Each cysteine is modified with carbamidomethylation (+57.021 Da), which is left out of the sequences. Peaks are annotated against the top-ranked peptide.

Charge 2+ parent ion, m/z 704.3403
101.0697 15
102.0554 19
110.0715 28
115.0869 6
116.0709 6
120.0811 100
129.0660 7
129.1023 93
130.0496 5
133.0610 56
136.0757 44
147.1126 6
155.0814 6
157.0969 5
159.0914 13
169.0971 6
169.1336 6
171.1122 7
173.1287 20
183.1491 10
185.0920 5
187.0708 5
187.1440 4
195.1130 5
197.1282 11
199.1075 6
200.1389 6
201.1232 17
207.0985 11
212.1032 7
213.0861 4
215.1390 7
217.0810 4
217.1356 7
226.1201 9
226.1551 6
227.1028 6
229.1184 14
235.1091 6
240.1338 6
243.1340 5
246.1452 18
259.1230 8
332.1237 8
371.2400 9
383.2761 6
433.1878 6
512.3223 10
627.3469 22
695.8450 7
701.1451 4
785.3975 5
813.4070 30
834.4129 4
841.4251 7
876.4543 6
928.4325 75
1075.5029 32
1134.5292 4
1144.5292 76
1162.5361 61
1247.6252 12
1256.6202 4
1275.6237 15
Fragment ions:
133.0610,y(1) +N
246.1452,y(2) +L
383.2761,b(3) +RLL
512.3223,b(4) +E
627.3469,b(5) +D
813.4070,b(7) +GE
928.4325,b(8) +D
1075.5029,b(9) +F
1162.5361,b(10) +S
1275.6237,b(11) +L
229.1184,y(2)-NH3
1144.5292,b(10)-H2O
1247.6252,a(11)
173.1287,SL-CO internal
187.0708,GE internal
201.1232,SL internal
215.1390,LE-CO internal
235.1091,FS internal
243.1340,LE internal
102.0554,E immonium
120.0811,F immonium
Top hit: RLLEDGEDFSLN
Certainty: high, 99%
Other possibilities: n/a
Mods: none | Elemental formula: C60H94N16O23 | Mass error: -1.2 ppm | Matched intensity: 58% | Backbone bonds with an ion: 8 of 11 | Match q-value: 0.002 | Protein's organism: Mus musculus | Observed mass: 1406.666 Da | Order not fixed by the main ion series: R1-L3, G6-E7

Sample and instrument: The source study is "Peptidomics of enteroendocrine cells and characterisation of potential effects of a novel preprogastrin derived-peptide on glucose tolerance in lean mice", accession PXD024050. Biological source: Mus musculus. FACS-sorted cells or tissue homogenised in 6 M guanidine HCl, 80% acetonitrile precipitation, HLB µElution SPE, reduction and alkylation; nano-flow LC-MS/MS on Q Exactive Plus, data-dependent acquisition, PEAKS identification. Prep note: protease digestion skipped.